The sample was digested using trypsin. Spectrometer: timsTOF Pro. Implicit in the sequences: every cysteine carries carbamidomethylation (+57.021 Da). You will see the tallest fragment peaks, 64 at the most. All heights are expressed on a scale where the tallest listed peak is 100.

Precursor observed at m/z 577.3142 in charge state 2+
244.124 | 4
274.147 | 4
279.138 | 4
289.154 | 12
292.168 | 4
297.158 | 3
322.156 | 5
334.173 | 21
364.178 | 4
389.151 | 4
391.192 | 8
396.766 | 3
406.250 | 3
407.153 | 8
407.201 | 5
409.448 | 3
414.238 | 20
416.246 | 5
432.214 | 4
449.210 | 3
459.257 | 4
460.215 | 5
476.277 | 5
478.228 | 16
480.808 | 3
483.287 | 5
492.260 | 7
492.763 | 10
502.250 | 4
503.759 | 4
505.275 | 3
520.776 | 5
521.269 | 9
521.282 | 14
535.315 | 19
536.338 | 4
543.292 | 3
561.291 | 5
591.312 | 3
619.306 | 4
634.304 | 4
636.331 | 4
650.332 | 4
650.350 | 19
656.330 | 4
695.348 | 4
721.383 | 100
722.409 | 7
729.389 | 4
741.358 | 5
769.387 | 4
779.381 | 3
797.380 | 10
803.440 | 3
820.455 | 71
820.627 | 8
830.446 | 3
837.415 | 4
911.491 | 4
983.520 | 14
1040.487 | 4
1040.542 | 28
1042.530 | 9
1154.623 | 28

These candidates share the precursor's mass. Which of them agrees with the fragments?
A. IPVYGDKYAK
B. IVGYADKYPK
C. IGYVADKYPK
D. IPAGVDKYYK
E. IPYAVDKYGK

IGYVADKYPK, candidate C. Count of matched b and y ions: 2 for A, 6 for B, 10 for C, 2 for D and 2 for E.

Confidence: confident
Labelled peaks: 535.315 y4 | 650.350 y5 | 721.383 y6 | 820.455 y7 | 983.520 y8 | 492.260 y8++ | 1040.542 y9 | 520.776 y9++ | 334.173 b3 | 619.306 b6 | 803.440 y7-NH3 | 729.389 b7-H2O | 591.312 a6 | 478.228 internal ADKY